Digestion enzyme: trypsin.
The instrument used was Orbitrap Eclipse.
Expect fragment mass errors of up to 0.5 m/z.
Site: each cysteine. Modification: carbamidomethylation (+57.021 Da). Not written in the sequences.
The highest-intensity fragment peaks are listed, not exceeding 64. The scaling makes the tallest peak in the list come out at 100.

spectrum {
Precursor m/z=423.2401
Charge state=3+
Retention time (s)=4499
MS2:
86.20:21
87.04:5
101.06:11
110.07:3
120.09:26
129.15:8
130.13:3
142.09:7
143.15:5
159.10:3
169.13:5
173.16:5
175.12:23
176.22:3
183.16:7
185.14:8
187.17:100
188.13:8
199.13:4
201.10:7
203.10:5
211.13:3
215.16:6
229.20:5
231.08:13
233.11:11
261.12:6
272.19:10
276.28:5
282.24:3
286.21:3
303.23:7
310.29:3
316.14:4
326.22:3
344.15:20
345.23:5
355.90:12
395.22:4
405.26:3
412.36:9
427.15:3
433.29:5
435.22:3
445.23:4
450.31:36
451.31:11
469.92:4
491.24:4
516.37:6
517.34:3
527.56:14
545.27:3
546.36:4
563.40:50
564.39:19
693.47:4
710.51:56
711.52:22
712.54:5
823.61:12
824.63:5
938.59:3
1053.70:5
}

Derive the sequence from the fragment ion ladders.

Converting the precursor at m/z 423.2401 (3+) to neutral mass gives 1266.698 Da.

The y series is read from the C-terminus and starts from water plus a proton (19.018):
y1 175.12: +156.10 = R
y2 303.23: +128.11 = K/Q
y3 450.31: +147.08 = F
y4 563.40: +113.09 = L/I
y5 710.51: +147.11 = F
y6 823.61: +113.10 = L/I
y7 938.59: +114.98 = D
y8 1053.70: +115.11 = D
Final y -> MH+: 214.01 = a gap that fits D + V, or L/I + T (order open)

The b ladder begins at 1.007 (a proton) and is read from the N-terminus:
b2 215.16: +214.15 = a gap that fits D + V, or L/I + T (order open)
b4 445.23: +230.07 = a gap that fits D + D, or E + T, or M + V (order open)

Sequence with mass gaps: <gap 214.15>DDLFLF(K/Q)R. Read L as L or I.

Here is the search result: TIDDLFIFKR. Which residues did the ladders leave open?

TI accounts for the 214.15 gap (calc. 214.132).
The whole peptide comes to 1266.697 Da, against 1266.698 measured.

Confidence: near certain
Identified fragments: 86.20 (immonium L/I), 120.09 (immonium F), 175.12 (y1), 187.17 (a2), 215.16 (b2), 282.24 (y4++), 286.21 (y2-NH3), 303.23 (y2), 344.15 (b6-H2O++), 355.90 (y5++), 412.36 (y6++), 433.29 (y3-NH3), 445.23 (b4), 450.31 (y3), 451.31 (y3 isotope), 469.92 (y7++), 527.56 (y8++), 546.36 (y4-NH3), 563.40 (y4), 564.39 (y4 isotope), 693.47 (y5-NH3), 710.51 (y5), 711.52 (y5 isotope), 823.61 (y6), 824.63 (y6 isotope), 938.59 (y7), 1053.70 (y8)